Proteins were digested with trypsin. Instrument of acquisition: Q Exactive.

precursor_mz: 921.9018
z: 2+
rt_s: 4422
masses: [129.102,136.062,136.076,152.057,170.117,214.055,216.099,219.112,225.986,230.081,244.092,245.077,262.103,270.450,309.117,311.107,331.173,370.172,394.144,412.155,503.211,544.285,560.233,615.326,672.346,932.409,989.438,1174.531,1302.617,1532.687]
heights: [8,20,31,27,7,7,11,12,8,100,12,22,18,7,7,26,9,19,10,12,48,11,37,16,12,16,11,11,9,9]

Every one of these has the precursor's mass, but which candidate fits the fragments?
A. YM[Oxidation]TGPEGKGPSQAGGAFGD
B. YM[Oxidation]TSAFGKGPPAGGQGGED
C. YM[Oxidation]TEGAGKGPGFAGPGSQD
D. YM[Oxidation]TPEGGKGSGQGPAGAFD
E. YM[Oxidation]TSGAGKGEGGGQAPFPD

C (YM[Oxidation]TEGAGKGPGFAGPGSQD). Matched ions (b and y): 3 for A, 3 for B, 10 for C, 3 for D and 3 for E.

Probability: 0.99
Peak assignments: 136.076 Imm-Y, 216.099 internal SQ, 219.112 internal FA, 244.092 y2-H2O+, 245.077 y2-NH3+, 262.103 y2+, 311.107 b2+, 370.172 internal PGSQ, 394.144 b3-H2O+, 412.155 b3+, 503.211 y5+, 560.233 y6+, 932.409 y10+, 989.438 y11+, 1174.531 y13+, 1302.617 y15+, 1532.687 y17+